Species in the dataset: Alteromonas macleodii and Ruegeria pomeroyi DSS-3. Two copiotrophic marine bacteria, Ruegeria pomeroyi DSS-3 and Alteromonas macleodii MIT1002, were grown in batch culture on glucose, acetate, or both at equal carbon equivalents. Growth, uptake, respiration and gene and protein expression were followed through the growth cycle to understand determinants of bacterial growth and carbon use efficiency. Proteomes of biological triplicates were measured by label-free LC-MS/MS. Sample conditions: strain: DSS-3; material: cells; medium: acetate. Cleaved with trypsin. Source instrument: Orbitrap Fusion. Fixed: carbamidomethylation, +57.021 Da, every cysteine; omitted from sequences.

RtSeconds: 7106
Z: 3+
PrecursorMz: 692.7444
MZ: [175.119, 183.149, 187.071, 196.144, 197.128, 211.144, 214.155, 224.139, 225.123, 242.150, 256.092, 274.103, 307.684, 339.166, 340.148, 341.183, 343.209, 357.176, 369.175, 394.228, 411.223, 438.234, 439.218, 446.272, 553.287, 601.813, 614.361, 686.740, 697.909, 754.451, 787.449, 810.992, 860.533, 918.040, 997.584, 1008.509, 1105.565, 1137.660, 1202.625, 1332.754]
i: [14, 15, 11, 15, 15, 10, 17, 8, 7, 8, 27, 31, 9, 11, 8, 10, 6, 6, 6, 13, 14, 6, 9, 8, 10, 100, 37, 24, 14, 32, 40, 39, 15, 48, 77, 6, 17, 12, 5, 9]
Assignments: 175.119: y1 +R, 446.272: y4 +SLA, 614.361: y6 +PA, 307.684: y6++, 1137.660: y11, 697.909: y13++ +TR, 754.451: y14++ +L, 810.992: y15++ +L, 860.533: y16++ +V, 918.040: y17++ +D, 242.150: b2 +QL, 357.176: b3 +D, 224.139: b2-H2O, 225.123: b2-NH3, 339.166: b3-H2O, 340.148: b3-NH3, 438.234: b4-H2O, 439.218: b4-NH3, 1332.754: b12-NH3, 214.155: a2, 686.740: precursor-H2O+++, 183.149: int. PI-CO, 211.144: int. PI, 411.223: int. PIAE
Candidate peptides:
  QLDVLLTRPIAEIPASLAR | very high, 99%
Modified residues: none
Molecular formula: C93H162N26O27
Calculated monoisotopic mass: 2075.2103 Da
Error: +0.5 ppm
Explained intensity: 49%
Backbone bonds with an ion: 9 of 18
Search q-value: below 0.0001
Protein: ABC transporter, ATP-binding protein (SPO3642, Q5LMC2)
Organism: Ruegeria pomeroyi
Neutral mass: 2075.211 Da